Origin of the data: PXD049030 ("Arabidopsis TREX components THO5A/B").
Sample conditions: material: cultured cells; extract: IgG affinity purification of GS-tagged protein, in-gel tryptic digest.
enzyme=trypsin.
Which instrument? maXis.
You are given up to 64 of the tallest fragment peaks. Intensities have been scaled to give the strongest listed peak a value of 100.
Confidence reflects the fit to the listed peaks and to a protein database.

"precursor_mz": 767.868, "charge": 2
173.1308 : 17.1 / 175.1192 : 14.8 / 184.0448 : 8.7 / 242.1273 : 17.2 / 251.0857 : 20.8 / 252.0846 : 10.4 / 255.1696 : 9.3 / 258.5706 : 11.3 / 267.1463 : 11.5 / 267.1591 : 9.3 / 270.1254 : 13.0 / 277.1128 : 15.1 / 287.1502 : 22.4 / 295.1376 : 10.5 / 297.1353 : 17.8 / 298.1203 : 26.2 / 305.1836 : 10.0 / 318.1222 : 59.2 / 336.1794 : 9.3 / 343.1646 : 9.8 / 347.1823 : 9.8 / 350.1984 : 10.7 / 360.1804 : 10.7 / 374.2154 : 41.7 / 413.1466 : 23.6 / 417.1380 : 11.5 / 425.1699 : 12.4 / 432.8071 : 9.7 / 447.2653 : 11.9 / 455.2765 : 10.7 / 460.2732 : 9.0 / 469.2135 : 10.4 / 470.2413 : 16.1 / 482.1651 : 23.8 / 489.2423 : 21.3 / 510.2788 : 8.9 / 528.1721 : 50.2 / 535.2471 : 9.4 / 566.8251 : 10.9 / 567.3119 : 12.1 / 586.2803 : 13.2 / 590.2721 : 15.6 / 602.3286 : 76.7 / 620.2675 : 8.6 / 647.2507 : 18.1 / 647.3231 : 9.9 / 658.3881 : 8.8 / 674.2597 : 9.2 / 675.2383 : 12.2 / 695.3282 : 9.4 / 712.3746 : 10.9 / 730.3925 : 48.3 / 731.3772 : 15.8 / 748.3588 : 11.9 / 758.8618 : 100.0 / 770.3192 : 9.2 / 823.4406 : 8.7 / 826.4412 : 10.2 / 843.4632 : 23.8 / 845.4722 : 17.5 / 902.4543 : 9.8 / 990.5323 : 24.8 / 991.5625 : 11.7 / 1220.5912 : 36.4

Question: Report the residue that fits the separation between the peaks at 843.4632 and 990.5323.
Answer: The match is phenylalanine (F): gap 147.0691, residue mass 147.0684.

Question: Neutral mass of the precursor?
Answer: In daltons, 1533.721, from (m/z − 1.00728) × 2.

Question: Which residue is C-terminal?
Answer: R, arginine.

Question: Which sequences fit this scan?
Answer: QWDDFLQLDAQR, confident, 99%

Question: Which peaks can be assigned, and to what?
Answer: 175.1192 -> y1 | 374.2154 -> y3 | 489.2423 -> y4 | 602.3286 -> y5 | 730.3925 -> y6 | 843.4632 -> y7 | 990.5323 -> y8 | 1220.5912 -> y10 | 712.3746 -> y6-H2O | 826.4412 -> y7-NH3 | 695.3282 -> y11-NH3^2 | 297.1353 -> b2-H2O | 298.1203 -> b2-NH3 | 413.1466 -> b3-NH3 | 528.1721 -> b4-NH3 | 674.2597 -> b5-H2O | 675.2383 -> b5-NH3 | 287.1502 -> a2 | 758.8618 -> precursor-H2O^2 | 417.1380 -> internal WDD